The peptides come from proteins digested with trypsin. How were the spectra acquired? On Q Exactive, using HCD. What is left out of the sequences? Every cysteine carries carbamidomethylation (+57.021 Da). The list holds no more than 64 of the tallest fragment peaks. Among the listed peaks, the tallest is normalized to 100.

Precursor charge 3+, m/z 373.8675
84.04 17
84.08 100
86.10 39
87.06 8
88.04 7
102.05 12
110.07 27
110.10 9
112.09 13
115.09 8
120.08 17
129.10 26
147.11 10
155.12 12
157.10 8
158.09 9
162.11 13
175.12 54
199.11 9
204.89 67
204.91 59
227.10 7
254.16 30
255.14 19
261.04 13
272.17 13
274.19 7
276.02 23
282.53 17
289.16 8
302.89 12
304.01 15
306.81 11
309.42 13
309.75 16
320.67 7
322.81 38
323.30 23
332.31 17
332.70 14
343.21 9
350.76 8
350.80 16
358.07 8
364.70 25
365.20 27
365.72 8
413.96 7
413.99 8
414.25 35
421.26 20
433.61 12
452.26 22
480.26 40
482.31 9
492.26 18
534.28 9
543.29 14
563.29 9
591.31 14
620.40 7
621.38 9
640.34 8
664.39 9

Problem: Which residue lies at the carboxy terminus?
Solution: Arginine, i.e. R.

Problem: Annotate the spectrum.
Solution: y1 +R at 175.12; y2 +P at 272.17; y3 +A at 343.21; y4 +A at 414.25; y5 +E at 543.29; y6 +P at 640.34; y6 2+ at 320.67; b2 +RP at 254.16; b4 +PE at 480.26; b5 2+ +P at 289.16; y1-NH3 at 158.09; y2-NH3 at 255.14; a4 at 452.26; E-H2O immonium at 84.04; E immonium at 102.05; R-NH3 immonium at 112.09

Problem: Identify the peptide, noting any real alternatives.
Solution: RPPEPEAAPR (99%)

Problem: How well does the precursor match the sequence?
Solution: That is an error of -2.3 ppm, since the calculated m/z is 373.8684.

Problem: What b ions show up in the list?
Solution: b2, b4 and b5.

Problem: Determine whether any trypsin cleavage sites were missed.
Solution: The peptide contains none.